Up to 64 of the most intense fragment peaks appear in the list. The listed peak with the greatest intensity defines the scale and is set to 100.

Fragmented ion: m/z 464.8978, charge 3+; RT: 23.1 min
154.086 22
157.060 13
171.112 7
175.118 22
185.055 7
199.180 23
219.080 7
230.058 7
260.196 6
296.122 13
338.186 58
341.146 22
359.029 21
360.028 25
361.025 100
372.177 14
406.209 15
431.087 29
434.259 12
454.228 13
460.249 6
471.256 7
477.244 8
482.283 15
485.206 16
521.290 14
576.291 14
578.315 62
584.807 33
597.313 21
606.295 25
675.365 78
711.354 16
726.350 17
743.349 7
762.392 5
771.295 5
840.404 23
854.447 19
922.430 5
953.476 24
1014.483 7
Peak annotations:
260.20,y(2) +IK
434.26,y(4) +SS
521.29,y(5) +S
578.32,y(6) +G
675.37,y(7) +P
338.19,y(7)^2
762.39,y(8) +S
922.43,y(9) +C(cam)
471.26,b(4)
341.15,b(3)-NH3
454.23,b(4)-NH3
Assignment: NDKLC(cam)SPGSSSIK 99%
Molecular formula: C56H97N17O22S
Calculated monoisotopic mass: 1391.6715 Da
Intensity explained: 33%
Backbone bonds with an ion: 7 of 12
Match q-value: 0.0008
From protein: Complement C4 (LOC106573398, A0ABM3EVL7)
Order not fixed by the main ion series: N1-L4, I12-K13

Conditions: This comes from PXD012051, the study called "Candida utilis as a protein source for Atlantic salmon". Source species: Salmo salar. Atlantic salmon were fed a fishmeal control diet or diets with soybean meal and/or Candida utilis yeast to study distal intestine responses and plasma proteome changes. Plasma from four fish per diet (fishmeal, soybean meal, soybean meal plus 200 g/kg C. utilis, fishmeal plus 200 g/kg C. utilis) was sampled after 30 days of feeding and analysed by label-free proteomics. Conditions of this sample: material: blood plasma. The proteins were cleaved with trypsin. Analysis was carried out on Q Exactive.